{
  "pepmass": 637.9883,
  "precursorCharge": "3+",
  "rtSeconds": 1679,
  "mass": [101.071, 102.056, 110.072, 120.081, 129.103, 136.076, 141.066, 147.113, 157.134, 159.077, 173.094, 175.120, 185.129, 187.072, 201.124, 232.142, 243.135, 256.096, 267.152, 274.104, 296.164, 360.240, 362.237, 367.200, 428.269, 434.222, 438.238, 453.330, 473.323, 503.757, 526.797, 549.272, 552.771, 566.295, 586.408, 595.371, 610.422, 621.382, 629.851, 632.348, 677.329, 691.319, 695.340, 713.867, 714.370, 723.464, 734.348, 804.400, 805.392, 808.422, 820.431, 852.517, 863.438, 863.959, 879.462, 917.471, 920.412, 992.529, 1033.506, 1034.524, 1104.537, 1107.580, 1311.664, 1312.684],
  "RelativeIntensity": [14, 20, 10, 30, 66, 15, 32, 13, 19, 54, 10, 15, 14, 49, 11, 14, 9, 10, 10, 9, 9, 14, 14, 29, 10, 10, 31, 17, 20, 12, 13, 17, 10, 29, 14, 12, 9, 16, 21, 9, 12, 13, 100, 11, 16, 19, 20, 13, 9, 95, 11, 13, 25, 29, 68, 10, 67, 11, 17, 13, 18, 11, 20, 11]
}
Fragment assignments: y1 = 147.113 | y3 = 367.200 | y4 = 438.238 | y5 = 566.295 | y6 = 695.340 | y7 = 808.422 | y8 = 879.462 | y10 = 1107.580 | y12 = 1311.664 | b2 = 187.072 | b3 = 274.104 | b8 = 805.392 | b9 = 920.412 | b10 = 1033.506 | b11 = 1104.537 | b11^2 = 552.771 | y1-H2O = 129.103 | y5-NH3 = 549.272 | y6-H2O = 677.329 | b3-H2O = 256.096 | a2 = 159.077 | LA-CO internal = 157.134 | LA internal = 185.129 | LE internal = 243.135 | imm(Q) = 101.071 | imm(E) = 102.056 | imm(F) = 120.081 | imm(Y) = 136.076
Proposed sequence: GESAQKGFDLALEQAGYK
Probability correct: 99%
Molecular formula: C84H130N22O29
Monoisotopic mass: 1910.9374 Da
Intensity explained: 62%
Cleavages seen: 12 of 17
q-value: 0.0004
Protein match: Amino acid/amide ABC transporter substrate-binding protein, HAAT family (SAMN02745219_00937, A0A1M6DJ32)
Protein positions: 56-73
Neutral mass: 1910.943 Da
Cleavage: one end was not made by the enzyme
Residues whose order the peaks leave open: G1-E2, A4-K6, G7-F8, G16-Y17

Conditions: The sample derives from Desulfofundulus sp. TPOSR. Proteins were proteolysed with trypsin. Data were collected with HCD fragmentation on Orbitrap Exploris 480.